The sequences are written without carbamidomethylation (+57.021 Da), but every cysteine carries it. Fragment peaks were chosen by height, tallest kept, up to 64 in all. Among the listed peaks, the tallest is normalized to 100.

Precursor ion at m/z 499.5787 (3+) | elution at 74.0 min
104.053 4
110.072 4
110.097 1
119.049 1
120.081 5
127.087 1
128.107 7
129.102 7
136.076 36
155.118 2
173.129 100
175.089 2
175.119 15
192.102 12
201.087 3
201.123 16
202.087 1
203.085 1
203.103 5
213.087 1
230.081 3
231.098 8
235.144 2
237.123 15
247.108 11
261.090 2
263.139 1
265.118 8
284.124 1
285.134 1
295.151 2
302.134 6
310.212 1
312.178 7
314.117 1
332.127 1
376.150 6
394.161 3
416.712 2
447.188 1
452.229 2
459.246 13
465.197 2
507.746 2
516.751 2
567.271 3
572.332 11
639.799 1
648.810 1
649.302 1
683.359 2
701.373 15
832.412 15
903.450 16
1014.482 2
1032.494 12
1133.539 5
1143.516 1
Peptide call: TVYTEAMEIFHR (confident)
Modifications: none
Chemical formula: C67H101N17O20S
Calculated mass: 1495.7129 Da
Precursor mass error: +0.9 ppm
Bonds covered: 10 of 11
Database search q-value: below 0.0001
Species: Myxococcus xanthus
Order not shown by the fragments: T1-V2
Assignments: 175.119 y1+, 312.178 y2+, 459.246 y3+, 572.332 y4+, 701.373 y5+, 832.412 y6+, 416.712 y6++, 903.450 y7+, 452.229 y7++, 1032.494 y8+, 516.751 y8++, 1133.539 y9+, 567.271 y9++, 648.810 y10++, 201.123 b2+, 295.151 y2-NH3+, 683.359 y5-H2O+, 1014.482 y8-H2O+, 507.746 y8-H2O++, 639.799 y10-H2O++, 173.129 a2+, 175.089 internal AM-CO, 201.087 internal EA, 203.085 internal AM, 203.103 internal TE-CO, 213.087 internal TE-H2O, 231.098 internal TE, 235.144 internal VY-CO, 237.123 internal YT-CO, 247.108 internal YT-H2O, 261.090 internal ME, 263.139 internal VY, 265.118 internal YT, 284.124 internal TEA-H2O, 285.134 internal FH, 302.134 internal TEA, 314.117 internal EAM-H2O, 332.127 internal EAM, 376.150 internal YTE-H2O, 394.161 internal YTE, 465.197 internal YTEA, 104.053 imm M, 110.072 imm H, 120.081 imm F, 136.076 imm Y

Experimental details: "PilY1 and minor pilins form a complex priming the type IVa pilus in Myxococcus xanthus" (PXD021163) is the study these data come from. Organism(s): Myxococcus xanthus DK 1622. The peptides result from digestion with trypsin. The data come from Q Exactive.